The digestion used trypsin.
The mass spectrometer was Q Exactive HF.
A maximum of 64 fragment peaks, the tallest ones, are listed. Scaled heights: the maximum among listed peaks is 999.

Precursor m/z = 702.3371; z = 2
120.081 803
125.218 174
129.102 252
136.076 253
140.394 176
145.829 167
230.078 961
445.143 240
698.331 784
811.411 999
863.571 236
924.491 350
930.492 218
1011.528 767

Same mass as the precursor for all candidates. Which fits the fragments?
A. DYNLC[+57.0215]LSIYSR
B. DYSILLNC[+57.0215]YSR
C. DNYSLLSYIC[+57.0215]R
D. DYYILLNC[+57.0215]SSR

Select C (DNYSLLSYIC[+57.0215]R). Matched b and y ions per candidate: 1 for A, 0 for B, 5 for C and 0 for D.

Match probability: 99%
Peak annotations: 811.41 y6+; 230.08 b2+; 698.33 y5+; 1011.53 y8+; 924.49 y7+; 136.08 imm Y